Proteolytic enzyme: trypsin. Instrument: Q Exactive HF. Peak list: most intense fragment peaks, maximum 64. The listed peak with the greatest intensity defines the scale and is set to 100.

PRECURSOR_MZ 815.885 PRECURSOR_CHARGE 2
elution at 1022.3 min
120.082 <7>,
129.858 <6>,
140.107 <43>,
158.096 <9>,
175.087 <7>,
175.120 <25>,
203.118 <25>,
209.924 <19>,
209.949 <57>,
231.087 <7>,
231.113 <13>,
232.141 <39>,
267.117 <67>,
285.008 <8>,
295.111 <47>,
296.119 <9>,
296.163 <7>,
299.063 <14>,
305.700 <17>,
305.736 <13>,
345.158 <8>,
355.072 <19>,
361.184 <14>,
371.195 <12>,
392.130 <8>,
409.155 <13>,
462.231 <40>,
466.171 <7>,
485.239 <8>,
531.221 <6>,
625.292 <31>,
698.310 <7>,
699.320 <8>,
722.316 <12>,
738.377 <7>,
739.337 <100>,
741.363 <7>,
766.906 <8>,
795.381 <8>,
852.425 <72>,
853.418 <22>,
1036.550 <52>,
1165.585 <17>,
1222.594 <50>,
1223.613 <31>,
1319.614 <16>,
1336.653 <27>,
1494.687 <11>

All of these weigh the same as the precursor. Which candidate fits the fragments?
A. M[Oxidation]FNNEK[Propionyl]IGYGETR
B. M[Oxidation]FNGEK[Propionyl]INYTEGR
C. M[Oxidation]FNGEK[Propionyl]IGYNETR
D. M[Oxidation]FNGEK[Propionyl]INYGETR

Final answer: B, M[Oxidation]FNGEK[Propionyl]INYTEGR. The matched b and y ions number 7 for A, 14 for B, 10 for C and 12 for D.

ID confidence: 90%
Matched peaks:
120.082: imm(F)
175.120: y1
231.113: b2-CH4SO
232.141: y2
267.117: a2
295.111: b2
345.158: b3-CH4SO
361.184: y3
371.195: int. GEK[Propionyl]
392.130: b3-NH3
409.155: b3
462.231: y4
466.171: b4
485.239: int. NGEK[Propionyl]
531.221: b5-CH4SO
625.292: y5
722.316: y6-NH3
739.337: y6
852.425: y7
1036.550: y8
1165.585: y9
1222.594: y10
1319.614: y11-NH3
1336.653: y11